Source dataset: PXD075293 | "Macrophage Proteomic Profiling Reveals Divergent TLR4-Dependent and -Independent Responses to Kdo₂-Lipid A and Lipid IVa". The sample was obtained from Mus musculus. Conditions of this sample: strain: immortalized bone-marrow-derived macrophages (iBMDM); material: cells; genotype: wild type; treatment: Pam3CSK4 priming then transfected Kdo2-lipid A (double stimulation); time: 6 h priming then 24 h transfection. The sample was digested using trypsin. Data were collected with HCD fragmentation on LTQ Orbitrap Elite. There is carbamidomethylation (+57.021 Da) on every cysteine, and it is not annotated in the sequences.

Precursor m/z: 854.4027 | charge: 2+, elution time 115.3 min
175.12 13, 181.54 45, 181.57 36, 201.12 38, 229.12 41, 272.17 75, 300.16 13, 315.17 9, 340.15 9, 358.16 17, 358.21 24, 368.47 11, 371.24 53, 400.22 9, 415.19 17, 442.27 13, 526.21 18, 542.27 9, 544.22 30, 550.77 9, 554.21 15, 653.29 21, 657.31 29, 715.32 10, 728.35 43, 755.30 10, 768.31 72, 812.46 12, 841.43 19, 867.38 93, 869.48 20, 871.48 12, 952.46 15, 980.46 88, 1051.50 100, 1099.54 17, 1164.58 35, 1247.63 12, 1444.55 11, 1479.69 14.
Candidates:
1) DLADELALVDVM(+31.99)EDK, fairly confident, 90%
Modifications: dioxidation on M12 | Monoisotopic mass: 1706.7920 Da | Bond coverage: 9 of 14 | Taxon: Mus musculus | Precursor neutral mass: 1706.791 Da | Order not fixed by the main ion series: D1-L2, D4-E5, M12-K15
Peak identities:
175.12 13 [n/a], 181.54 45 [n/a], 181.57 36 [n/a], 201.12 38 [a2], 229.12 41 [b2], 272.17 75 [n/a], 300.16 13 [b3], 315.17 9 [n/a], 340.15 9 [n/a], 358.16 17 [int(DEL)], 358.21 24 [n/a], 368.47 11 [n/a], 371.24 53 [n/a], 400.22 9 [n/a], 415.19 17 [n/a], 442.27 13 [n/a], 526.21 18 [b5-H2O], 542.27 9 [n/a], 544.22 30 [b5], 550.77 9 [n/a], 554.21 15 [y4], 653.29 21 [y5], 657.31 29 [b6], 715.32 10 [n/a], 728.35 43 [b7], 755.30 10 [n/a], 768.31 72 [y6], 812.46 12 [n/a], 841.43 19 [b8], 867.38 93 [y7], 869.48 20 [n/a], 871.48 12 [n/a], 952.46 15 [n/a], 980.46 88 [y8], 1051.50 100 [y9], 1099.54 17 [n/a], 1164.58 35 [y10], 1247.63 12 [n/a], 1444.55 11 [n/a], 1479.69 14 [y13].